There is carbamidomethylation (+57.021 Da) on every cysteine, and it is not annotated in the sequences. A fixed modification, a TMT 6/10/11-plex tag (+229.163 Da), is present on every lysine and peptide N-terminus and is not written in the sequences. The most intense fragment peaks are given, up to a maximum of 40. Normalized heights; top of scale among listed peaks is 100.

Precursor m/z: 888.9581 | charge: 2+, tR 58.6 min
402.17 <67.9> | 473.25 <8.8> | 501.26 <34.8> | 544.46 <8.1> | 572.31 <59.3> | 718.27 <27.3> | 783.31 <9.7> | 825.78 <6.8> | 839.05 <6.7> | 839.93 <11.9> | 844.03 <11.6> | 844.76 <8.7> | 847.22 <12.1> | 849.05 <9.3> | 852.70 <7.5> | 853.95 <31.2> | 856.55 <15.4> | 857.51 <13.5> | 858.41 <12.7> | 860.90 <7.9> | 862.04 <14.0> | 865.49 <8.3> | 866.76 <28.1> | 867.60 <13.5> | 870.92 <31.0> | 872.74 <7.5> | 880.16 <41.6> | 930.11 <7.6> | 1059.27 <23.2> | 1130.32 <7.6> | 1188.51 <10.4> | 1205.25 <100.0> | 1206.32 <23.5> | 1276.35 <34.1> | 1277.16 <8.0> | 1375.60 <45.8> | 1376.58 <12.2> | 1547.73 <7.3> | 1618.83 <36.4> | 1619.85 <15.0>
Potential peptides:
1) GDVAPNFEANTTVGR (secure, 99%)
Modifications: only the fixed ones
Matched intensity: 63%
Observed mass: 1775.902 Da
Cleavage: one end was not made by the enzyme
Order not fixed by the main ion series: G1-D2, P5-N6, N10-R15
Peaks accounted for: 402.17: b2, 473.25: a3, 501.26: b3, 572.31: b4, 718.27: y7, 783.31: b6, 847.22: y8, 880.16: prec-H2O²⁺, 930.11: b7, 1059.27: b8, 1130.32: b9, 1188.51: y11-NH3, 1205.25: y11, 1206.32: y11 M+1, 1276.35: y12, 1277.16: y12 M+1, 1375.60: y13, 1376.58: y13 M+1

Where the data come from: Taxonomy: Homo sapiens. Recorded for this sample: run type: fraction series; material: hiPSC-derived pancreatic endocrine cells and adult pancreatic islets (mixed in TMT pool); extract: basic pH reversed-phase peptide fraction. Proteins were cut into peptides with trypsin. Instrument and fragmentation method: Orbitrap Fusion, CID. The fragment scans are low resolution (about ±0.5 m/z).